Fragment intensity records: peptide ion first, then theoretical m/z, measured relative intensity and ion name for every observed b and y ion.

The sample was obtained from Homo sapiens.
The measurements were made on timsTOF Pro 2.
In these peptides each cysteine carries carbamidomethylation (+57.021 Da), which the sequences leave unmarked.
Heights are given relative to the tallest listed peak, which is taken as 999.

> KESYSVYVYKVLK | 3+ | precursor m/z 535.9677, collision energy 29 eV
258.145 [325] "b2"
260.197 [168] "y2"
298.140 [375] "b5++"
325.715 [180] "y5++"
345.177 [295] "b3"
359.265 [333] "y3"
429.206 [88] "b7++"
456.781 [256] "y7++"
487.360 [295] "y4"
506.315 [142] "y8++"
508.240 [325] "b4"
595.272 [226] "b5"
631.363 [88] "y10++"
650.424 [999] "y5"
673.853 [130] "b11++"
694.341 [444] "b6"
739.401 [138] "y12++"
749.492 [295] "y6"
857.404 [172] "b7"
912.555 [379] "y7"
956.472 [77] "b8"
1011.624 [42] "y8"
1098.656 [96] "y9"
1119.536 [138] "b9"

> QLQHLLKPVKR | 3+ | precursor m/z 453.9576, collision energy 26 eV
250.171 [999] "y4++"
303.214 [99] "y2"
314.219 [333] "y5++"
402.282 [234] "y3"
427.303 [279] "y7++"
495.832 [603] "y8++"
499.335 [288] "y4"
559.861 [387] "y9++"
620.352 [90] "b5"
627.430 [972] "y5"
740.514 [189] "y6"

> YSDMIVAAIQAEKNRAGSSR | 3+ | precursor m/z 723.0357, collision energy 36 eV
262.151 [468] "y2"
366.130 [680] "b3"
477.242 [510] "y5"
497.170 [351] "b4"
538.284 [755] "y10++"
602.313 [266] "y11++"
610.254 [223] "b5"
658.855 [606] "y12++"
694.374 [999] "y13++"
709.323 [308] "b6"
729.892 [531] "y14++"
779.426 [128] "y15++"
780.360 [446] "b7"
835.968 [393] "y16++"
901.489 [234] "y17++"
959.002 [330] "y18++"
964.481 [287] "b9"
1002.518 [234] "y19++"

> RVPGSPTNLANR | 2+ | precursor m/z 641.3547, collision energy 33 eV
473.283 [344] "y4"
497.283 [606] "b5"
809.426 [999] "b8"
993.548 [180] "b10"
1026.533 [950] "y10"
1107.591 [164] "b11"
1125.601 [344] "y11"

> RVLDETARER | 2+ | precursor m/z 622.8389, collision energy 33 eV
369.261 [310] "b3"
484.288 [999] "b4"
531.300 [299] "y4"
632.347 [287] "y5"
761.390 [356] "y6"
1070.559 [287] "b9"

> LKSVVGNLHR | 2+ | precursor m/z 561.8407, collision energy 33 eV
242.186 [132] "b2"
312.178 [302] "y2"
329.218 [314] "b3"
425.262 [195] "y3"
428.287 [289] "b4"
539.305 [327] "y4"
596.326 [999] "y5"
695.395 [478] "y6"
794.463 [383] "y7"
881.495 [672] "y8"
1009.590 [145] "y9"

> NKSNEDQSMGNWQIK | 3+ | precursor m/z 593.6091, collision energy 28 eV
243.145 [105] "b2"
260.197 [130] "y2"
330.177 [135] "b3"
344.648 [407] "b6++"
388.255 [125] "y3"
408.678 [55] "b7++"
438.723 [246] "y7++"
444.220 [487] "b4"
452.194 [221] "b8++"
482.239 [201] "y8++"
546.225 [181] "b10++"
546.269 [110] "y9++"
573.263 [377] "b5"
574.335 [391] "y4"
603.246 [346] "b11++"
688.290 [452] "b6"
688.378 [221] "y5"
696.286 [70] "b12++"
745.399 [999] "y6"
816.348 [286] "b7"
876.440 [572] "y7"
903.380 [276] "b8"
963.472 [407] "y8"
1034.421 [281] "b9"
1091.442 [55] "b10"
1091.530 [191] "y9"

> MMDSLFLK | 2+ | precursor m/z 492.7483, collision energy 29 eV
260.197 [617] "y2"
263.088 [701] "b2"
407.265 [712] "y3"
520.349 [255] "y4"
607.381 [117] "y5"
722.408 [999] "y6"
853.449 [117] "y7"